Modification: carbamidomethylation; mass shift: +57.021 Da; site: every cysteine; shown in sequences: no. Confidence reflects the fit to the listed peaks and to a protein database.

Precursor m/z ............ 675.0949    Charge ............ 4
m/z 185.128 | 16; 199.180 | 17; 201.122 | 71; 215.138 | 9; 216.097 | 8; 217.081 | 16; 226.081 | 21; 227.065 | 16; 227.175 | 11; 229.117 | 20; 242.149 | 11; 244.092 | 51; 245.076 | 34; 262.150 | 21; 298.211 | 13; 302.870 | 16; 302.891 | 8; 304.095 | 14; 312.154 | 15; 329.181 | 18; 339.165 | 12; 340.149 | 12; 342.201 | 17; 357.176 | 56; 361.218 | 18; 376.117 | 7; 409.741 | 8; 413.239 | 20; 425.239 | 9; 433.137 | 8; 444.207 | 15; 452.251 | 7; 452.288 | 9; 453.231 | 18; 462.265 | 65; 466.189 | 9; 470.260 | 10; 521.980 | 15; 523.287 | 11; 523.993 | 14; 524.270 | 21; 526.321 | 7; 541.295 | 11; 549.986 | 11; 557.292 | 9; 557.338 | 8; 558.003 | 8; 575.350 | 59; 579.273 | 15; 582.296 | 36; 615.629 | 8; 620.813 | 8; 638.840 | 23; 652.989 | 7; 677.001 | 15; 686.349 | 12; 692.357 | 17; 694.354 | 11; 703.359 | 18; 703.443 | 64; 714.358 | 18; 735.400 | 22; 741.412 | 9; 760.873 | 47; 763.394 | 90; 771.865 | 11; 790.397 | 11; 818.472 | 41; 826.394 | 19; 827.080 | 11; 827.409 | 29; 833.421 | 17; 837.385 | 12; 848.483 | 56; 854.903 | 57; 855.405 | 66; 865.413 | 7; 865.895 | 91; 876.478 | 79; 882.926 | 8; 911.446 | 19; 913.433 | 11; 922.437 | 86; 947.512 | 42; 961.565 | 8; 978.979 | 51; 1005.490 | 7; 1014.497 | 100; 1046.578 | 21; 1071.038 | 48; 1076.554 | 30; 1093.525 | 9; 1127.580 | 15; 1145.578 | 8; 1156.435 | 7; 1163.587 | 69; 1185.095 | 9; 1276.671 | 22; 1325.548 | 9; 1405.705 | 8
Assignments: no assignments
Candidate peptides: unknown
Neutral mass: 2696.350 Da

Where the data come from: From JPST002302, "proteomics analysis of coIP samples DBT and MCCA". Sampled organism(s): Mus musculus. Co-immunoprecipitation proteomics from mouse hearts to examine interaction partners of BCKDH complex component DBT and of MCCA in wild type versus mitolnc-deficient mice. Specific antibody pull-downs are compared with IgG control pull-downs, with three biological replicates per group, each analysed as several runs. Conditions of this sample: genotype: wild type; treatment: anti-DBT antibody pull-down. The enzyme used for digestion was trypsin. The mass spectrometer used was Q Exactive, with HCD as the fragmentation method.